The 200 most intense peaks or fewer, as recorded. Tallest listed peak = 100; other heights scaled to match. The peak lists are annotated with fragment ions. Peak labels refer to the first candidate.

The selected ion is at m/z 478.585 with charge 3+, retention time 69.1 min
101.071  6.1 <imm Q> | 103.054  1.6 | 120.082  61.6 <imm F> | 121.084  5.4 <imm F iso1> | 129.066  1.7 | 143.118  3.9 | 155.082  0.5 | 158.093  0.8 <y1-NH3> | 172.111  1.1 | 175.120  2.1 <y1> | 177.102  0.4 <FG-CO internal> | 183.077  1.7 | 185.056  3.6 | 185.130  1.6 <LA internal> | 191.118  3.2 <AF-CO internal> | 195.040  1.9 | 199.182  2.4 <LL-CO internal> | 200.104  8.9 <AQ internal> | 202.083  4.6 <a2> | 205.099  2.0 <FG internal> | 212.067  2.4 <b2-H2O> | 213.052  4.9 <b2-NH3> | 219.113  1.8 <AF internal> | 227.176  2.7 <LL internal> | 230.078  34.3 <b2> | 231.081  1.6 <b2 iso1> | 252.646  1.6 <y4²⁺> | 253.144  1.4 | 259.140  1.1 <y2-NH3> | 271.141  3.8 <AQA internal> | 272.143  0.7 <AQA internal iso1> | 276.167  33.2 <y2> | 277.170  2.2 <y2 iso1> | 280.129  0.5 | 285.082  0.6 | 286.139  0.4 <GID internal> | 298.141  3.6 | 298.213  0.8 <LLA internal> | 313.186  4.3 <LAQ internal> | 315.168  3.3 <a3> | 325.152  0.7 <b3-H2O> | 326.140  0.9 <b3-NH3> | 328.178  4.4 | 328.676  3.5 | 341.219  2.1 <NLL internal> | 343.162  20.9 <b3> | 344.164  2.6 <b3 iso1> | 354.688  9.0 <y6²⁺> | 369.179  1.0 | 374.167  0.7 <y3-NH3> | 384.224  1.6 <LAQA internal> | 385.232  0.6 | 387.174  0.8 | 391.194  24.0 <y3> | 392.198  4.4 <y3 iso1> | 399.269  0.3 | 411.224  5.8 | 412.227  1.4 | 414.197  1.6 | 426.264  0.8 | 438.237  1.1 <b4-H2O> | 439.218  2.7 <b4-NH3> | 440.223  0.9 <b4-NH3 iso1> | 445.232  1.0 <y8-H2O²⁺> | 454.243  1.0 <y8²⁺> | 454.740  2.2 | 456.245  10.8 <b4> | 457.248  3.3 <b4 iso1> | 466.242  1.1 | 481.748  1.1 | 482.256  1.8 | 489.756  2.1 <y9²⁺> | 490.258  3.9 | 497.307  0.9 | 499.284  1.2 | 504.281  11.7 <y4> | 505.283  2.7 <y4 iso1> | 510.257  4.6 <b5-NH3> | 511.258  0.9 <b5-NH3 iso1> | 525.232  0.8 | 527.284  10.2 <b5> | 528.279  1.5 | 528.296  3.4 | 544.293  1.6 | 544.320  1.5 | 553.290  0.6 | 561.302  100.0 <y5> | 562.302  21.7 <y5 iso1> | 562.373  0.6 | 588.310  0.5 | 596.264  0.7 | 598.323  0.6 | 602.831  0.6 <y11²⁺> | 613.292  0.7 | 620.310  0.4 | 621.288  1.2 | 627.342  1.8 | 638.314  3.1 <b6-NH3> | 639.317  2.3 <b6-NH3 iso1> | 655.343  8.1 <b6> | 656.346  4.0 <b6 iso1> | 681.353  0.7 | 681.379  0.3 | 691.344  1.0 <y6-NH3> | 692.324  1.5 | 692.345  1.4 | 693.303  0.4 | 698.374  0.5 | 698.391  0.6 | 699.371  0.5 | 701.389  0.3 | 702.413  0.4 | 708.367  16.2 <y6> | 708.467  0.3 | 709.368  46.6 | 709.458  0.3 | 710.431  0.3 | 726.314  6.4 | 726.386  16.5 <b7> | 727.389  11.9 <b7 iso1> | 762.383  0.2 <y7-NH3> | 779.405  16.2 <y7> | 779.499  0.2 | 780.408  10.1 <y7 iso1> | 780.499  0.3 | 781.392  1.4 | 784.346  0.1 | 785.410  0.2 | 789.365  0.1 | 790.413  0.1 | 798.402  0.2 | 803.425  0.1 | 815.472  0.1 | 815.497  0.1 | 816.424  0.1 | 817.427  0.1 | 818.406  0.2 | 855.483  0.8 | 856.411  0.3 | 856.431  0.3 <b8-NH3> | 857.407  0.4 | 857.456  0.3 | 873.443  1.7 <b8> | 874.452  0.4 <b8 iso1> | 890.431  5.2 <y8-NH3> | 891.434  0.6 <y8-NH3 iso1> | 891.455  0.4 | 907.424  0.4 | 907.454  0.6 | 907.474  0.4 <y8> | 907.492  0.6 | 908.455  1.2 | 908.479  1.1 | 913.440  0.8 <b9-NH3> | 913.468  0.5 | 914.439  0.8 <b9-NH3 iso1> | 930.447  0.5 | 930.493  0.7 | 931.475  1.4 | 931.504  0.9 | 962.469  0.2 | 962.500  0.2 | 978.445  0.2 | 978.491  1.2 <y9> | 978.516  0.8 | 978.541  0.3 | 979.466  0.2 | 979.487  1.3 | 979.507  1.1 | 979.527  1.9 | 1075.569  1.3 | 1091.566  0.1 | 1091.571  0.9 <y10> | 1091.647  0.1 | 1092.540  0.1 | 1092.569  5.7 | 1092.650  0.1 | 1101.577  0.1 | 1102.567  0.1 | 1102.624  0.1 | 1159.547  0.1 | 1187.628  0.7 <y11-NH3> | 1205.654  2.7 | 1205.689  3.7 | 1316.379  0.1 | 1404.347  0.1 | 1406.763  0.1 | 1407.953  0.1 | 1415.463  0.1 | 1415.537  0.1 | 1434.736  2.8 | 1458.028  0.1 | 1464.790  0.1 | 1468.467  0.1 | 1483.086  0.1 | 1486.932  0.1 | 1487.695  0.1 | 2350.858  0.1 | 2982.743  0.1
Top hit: DNLLAQAFGIDTR
Reliability: 99%
Mods: none
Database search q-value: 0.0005
Neutral mass: 1432.733 Da

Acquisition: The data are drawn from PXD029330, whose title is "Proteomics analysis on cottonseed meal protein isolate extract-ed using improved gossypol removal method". Sampled organism(s): Gossypium hirsutum. Sample conditions: material: cottonseed meal protein isolate; treatment: gossypol removal (phosphoric acid in ethanol). Digestion: trypsin. MS/MS acquired on TripleTOF 6600.